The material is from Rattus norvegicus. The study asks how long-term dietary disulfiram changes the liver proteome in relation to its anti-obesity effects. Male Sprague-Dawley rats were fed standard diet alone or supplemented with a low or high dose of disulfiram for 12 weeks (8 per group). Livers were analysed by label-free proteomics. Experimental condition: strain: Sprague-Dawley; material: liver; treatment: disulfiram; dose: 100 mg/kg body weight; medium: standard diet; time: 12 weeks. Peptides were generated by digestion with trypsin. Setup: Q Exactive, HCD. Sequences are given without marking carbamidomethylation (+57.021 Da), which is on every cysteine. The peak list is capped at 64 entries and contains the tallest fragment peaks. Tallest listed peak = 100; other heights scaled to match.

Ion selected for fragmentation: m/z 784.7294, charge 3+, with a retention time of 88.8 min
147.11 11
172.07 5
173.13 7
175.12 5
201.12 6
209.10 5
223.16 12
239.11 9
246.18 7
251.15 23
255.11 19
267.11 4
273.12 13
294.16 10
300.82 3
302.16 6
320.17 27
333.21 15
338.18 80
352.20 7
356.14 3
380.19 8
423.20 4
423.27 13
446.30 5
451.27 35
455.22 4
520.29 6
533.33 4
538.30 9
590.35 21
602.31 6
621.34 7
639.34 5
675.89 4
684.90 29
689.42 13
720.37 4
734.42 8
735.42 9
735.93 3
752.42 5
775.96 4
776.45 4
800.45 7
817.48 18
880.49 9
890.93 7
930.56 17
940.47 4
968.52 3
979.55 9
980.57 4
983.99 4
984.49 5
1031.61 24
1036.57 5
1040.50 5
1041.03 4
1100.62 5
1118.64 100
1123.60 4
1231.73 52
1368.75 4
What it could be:
1. NGTISVVLGGDHSM(ox)AIGSISGHAR (prob. 90%)
Monoisotopic mass: 2351.1652 Da; Error: +0.5 ppm; Explained intensity: 10%; Bonds covered: 7 of 23; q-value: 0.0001; Source protein: Arginase-1 (Arg1, P07824); Residues: 90-113; Precursor neutral mass: 2351.166 Da; Residues the ladder does not order: N1-G2, V7-M14, A15-A23
Ions assigned:
147.11 11 ?
172.07 5 b2
173.13 7 ?
175.12 5 y1
201.12 6 ?
209.10 5 ?
223.16 12 ?
239.11 9 ?
246.18 7 ?
251.15 23 ?
255.11 19 b3-H2O
267.11 4 ?
273.12 13 b3
294.16 10 ?
300.82 3 ?
302.16 6 ?
320.17 27 ?
333.21 15 ?
338.18 80 ?
352.20 7 ?
356.14 3 ?
380.19 8 ?
423.20 4 y4-NH3
423.27 13 ?
446.30 5 ?
451.27 35 ?
455.22 4 ?
520.29 6 ?
533.33 4 ?
538.30 9 ?
590.35 21 ?
602.31 6 ?
621.34 7 ?
639.34 5 ?
675.89 4 ?
684.90 29 ?
689.42 13 ?
720.37 4 ?
734.42 8 ?
735.42 9 ?
735.93 3 ?
752.42 5 ?
775.96 4 ?
776.45 4 ?
800.45 7 ?
817.48 18 ?
880.49 9 b10-H2O
890.93 7 y18(2+)
930.56 17 ?
940.47 4 y19(2+)
968.52 3 y10
979.55 9 ?
980.57 4 ?
983.99 4 y20(2+)
984.49 5 y20(2+) iso1
1031.61 24 ?
1036.57 5 ?
1040.50 5 ?
1041.03 4 ?
1100.62 5 ?
1118.64 100 ?
1123.60 4 ?
1231.73 52 ?
1368.75 4 ?